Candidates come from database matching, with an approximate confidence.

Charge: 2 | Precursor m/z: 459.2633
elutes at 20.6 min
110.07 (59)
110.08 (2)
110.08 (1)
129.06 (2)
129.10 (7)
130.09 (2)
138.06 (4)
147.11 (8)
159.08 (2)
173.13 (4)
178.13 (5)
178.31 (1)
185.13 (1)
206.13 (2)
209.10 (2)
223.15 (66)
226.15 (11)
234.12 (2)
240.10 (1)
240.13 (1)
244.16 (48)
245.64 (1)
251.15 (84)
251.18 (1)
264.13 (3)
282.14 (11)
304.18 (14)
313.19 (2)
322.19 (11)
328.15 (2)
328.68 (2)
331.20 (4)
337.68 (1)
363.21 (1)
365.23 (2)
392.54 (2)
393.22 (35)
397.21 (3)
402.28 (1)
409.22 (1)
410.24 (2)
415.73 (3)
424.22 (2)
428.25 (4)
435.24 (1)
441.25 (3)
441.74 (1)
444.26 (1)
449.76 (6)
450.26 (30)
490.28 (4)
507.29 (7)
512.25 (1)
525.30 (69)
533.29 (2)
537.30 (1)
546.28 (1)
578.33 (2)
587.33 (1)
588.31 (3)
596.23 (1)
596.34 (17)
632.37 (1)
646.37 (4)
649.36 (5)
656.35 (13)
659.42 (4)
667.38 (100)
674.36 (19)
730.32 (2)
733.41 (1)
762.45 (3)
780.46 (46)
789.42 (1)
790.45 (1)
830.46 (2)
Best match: HLAAPPSPK, probability 99%
PTMs: none
Formula: C42H68N12O11
Calculated mass: 916.5131 Da
Mass error: -1.1 ppm
Cleavages seen: 8 of 8
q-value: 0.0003
Precursor neutral mass: 916.512 Da
Stretches of unproven order: none
Peak assignments: 110.07 imm H | 129.10 y1-H2O | 130.09 y1-NH3 | 147.11 y1 | 185.13 int(LA) | 223.15 a2 | 226.15 y2-H2O | 240.13 int(AAP) | 244.16 y2 | 245.64 b5++ | 251.15 b2 | 264.13 int(PPS-H2O) | 282.14 int(PPS) | 304.18 b3-H2O | 313.19 y3-H2O | 322.19 b3 | 328.68 b7-H2O++ | 331.20 y3 | 337.68 b7++ | 365.23 a4 | 393.22 b4 | 410.24 y4-H2O | 428.25 y4 | 450.26 p-H2O++ | 490.28 b5 | 507.29 y5-H2O | 525.30 y5 | 578.33 y6-H2O | 587.33 b6 | 596.34 y6 | 646.37 a7 | 649.36 y7-H2O | 656.35 b7-H2O | 667.38 y7 | 674.36 b7 | 762.45 y8-H2O | 780.46 y8

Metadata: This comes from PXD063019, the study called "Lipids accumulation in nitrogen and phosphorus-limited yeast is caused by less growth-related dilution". The study covers Yarrowia lipolytica and Rhodotorula toruloides. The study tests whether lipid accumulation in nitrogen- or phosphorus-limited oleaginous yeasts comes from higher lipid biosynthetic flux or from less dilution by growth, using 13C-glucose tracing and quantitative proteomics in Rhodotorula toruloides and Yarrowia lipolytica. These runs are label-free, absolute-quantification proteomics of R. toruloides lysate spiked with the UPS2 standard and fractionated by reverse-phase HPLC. The sample: strain: IFO0880; material: cells; method: label-free data-dependent acquisition, Orbitrap Fusion Lumos. Digest: trypsin. How were the ions fragmented? By HCD.